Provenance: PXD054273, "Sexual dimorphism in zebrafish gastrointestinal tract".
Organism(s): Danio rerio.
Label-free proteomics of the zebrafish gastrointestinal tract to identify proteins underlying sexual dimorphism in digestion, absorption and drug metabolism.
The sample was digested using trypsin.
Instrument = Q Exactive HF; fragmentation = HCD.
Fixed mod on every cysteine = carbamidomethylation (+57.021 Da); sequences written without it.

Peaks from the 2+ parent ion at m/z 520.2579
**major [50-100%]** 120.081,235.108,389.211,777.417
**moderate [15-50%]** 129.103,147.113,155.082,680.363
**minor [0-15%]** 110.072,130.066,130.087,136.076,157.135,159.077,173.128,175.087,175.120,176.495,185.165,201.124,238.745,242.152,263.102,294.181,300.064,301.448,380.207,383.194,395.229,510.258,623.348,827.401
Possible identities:
1. DFPGIDTFK - 99%
Monoisotopic mass: 1038.5022 Da | Matched intensity: 79% | Backbone bonds with an ion: 7 of 8 | Neutral mass: 1038.501 Da
Peak assignments: 120.081 -> imm. F, 129.103 -> y1-H2O, 130.087 -> y1-NH3, 147.113 -> y1, 155.082 -> internal PG, 235.108 -> a2, 263.102 -> b2, 294.181 -> y2, 380.207 -> y7-H2O 2+, 383.194 -> internal PGID, 389.211 -> y7 2+, 395.229 -> y3, 510.258 -> y4, 623.348 -> y5, 680.363 -> y6, 777.417 -> y7